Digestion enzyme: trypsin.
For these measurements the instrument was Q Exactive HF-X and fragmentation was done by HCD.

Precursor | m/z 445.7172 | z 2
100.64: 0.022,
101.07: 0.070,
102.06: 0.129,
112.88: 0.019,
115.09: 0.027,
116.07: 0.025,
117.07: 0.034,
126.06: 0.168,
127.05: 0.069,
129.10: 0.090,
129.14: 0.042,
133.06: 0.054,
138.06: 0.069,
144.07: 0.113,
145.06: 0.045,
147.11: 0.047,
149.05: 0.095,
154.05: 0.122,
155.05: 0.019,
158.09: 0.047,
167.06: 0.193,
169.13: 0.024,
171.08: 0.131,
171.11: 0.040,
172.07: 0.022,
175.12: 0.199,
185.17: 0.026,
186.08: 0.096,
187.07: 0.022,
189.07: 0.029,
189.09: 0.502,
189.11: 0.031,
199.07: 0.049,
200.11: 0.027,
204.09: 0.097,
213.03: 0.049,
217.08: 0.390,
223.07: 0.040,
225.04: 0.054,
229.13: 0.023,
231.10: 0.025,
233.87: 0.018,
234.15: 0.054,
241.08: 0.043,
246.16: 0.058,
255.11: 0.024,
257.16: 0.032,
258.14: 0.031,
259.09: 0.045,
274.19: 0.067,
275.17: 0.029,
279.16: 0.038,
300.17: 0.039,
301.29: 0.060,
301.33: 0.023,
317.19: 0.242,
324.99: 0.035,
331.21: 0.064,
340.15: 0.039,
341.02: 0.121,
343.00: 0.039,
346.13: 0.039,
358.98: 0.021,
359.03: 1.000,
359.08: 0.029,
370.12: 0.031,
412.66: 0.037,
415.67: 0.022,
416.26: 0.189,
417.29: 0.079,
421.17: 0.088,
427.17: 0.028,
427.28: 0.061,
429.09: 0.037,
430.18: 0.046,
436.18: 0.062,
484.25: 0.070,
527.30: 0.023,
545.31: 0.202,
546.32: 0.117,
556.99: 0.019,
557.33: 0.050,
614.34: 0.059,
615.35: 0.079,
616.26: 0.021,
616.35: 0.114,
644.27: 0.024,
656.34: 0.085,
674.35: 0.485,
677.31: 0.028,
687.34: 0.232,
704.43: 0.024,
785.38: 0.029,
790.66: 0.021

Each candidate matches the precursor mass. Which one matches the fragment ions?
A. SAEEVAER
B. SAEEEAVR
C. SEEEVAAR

C (SEEEVAAR). The number of matched b and y ions is 1 for A, 2 for B and 8 for C.

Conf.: 0.99
Fragment matches:
immonium E: 102.06
y1-NH3: 158.09
y1: 175.12
a2: 189.09
b2-H2O: 199.07
b2: 217.08
y2-NH3: 229.13
y2: 246.16
y3-NH3: 300.17
y3: 317.19
b3: 346.13
y4: 416.26
y5: 545.31
y6-H2O: 656.34
y6: 674.35
y7-H2O: 785.38